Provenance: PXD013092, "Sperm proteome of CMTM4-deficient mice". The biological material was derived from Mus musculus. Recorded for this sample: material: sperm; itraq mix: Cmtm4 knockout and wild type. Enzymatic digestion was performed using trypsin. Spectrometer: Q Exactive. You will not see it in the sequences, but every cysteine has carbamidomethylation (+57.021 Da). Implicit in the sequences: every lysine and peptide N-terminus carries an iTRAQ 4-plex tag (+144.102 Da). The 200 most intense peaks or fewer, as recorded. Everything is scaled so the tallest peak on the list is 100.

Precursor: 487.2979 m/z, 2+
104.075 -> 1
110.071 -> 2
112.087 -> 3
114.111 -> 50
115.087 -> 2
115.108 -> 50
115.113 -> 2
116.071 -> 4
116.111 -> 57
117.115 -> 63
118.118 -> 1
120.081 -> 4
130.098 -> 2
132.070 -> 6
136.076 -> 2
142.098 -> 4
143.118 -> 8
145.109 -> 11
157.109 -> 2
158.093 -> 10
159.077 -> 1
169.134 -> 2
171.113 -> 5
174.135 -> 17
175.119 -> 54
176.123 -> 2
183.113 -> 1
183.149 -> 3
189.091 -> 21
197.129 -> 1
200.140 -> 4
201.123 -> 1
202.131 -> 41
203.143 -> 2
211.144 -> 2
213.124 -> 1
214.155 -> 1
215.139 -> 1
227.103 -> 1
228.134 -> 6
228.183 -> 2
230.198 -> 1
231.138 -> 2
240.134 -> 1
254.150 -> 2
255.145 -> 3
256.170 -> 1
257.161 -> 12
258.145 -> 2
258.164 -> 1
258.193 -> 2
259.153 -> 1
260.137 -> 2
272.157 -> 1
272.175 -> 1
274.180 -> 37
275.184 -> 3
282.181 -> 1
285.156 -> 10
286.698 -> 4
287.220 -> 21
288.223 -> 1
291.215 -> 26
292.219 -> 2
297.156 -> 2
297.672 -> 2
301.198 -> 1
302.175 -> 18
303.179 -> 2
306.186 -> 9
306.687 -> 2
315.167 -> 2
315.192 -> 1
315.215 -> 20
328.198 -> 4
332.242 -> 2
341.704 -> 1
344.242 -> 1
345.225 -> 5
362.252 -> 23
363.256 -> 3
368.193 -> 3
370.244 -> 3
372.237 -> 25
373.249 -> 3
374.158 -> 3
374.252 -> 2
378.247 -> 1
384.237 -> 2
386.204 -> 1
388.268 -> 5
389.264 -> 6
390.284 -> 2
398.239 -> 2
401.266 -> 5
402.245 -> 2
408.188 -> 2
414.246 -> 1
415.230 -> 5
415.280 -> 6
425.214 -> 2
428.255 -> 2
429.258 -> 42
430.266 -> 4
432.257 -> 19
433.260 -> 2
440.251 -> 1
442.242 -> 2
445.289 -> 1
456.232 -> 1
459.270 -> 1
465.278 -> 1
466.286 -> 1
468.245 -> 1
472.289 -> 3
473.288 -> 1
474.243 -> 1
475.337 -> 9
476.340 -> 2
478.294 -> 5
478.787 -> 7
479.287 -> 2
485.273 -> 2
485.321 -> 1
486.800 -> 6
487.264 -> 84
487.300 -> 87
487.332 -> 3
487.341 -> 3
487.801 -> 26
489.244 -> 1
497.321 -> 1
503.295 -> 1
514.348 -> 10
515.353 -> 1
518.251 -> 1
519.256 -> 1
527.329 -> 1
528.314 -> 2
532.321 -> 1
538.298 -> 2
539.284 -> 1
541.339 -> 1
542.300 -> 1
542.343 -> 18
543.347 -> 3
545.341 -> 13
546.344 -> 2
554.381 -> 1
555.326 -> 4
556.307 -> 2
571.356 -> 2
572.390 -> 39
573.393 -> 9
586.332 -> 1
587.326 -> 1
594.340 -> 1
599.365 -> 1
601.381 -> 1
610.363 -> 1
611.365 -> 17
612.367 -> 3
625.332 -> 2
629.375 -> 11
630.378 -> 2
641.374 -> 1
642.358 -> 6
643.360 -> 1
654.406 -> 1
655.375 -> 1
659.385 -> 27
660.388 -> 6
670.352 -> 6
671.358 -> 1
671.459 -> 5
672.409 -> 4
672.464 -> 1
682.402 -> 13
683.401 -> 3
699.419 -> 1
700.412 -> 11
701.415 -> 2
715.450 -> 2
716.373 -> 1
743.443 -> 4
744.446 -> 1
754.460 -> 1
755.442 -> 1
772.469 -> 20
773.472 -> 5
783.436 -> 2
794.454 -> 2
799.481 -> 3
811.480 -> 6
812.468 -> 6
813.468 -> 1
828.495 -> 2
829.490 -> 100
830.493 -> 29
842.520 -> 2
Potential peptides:
  GLNISAVR - almost certain
Modified residues: only the fixed ones | Chemical formula: C39[13C]3H76N13[15N]O12 | Calculated mass: 972.5838 Da | Precursor error: -2.6 ppm | Explained intensity: 56% | Bond coverage: 7 of 7 | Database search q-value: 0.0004 | Taxon: Mus musculus | Precursor neutral mass: 972.581 Da
Fragment matches:
487.300	prec++
117.115	reporter ion
116.111	reporter ion
175.119	y1+
114.111	reporter ion
115.108	reporter ion
429.258	b3+
202.131	b1+
659.385	y6+
487.801	prec++ isotope
287.220	a2+
315.215	b2+
772.469	y7+
432.257	y4+
542.343	b4+
174.135	a1+
611.365	b5-H2O+
545.341	y5+
682.402	b6-H2O+
257.161	y2-NH3+
145.109	cleaved tag
629.375	b5+
700.412	b6+
158.093	y1-NH3+
514.348	a4+
143.118	internal AV-CO
478.787	prec-NH3++
660.388	y6+ isotope
228.134	internal LN
642.358	y6-NH3+
171.113	internal AV
415.230	y4-NH3+
773.472	y7+ isotope
401.266	a3+
345.225	y3+
478.294	prec-H2O++
328.198	y3-NH3+
200.140	internal LN-CO
683.401	b6-H2O+ isotope
112.087	R-NH3 immonium
612.367	b5-H2O+ isotope
543.347	b4+ isotope
799.481	b7+
546.344	y5+ isotope
258.145	internal SAV
433.260	y4+ isotope
701.415	b6+ isotope
115.113	reporter ion
528.314	y5-NH3+
479.287	prec-NH3++ isotope
176.123	y1+ isotope
297.156	internal NIS-H2O
630.378	b5+ isotope
157.109	y1-H2O+
315.167	internal NIS
386.204	internal NISA
159.077	internal SA
641.374	y6-H2O+
183.113	internal IS-H2O
414.246	y4-H2O+
754.460	y7-H2O+
527.329	y5-H2O+
201.123	internal IS
240.134	internal SAV-H2O
118.118	reporter ion isotope
643.360	y6-NH3+ isotope
515.353	a4+ isotope
288.223	a2+ isotope
755.442	y7-NH3+
258.164	y2-NH3+ isotope
601.381	a5+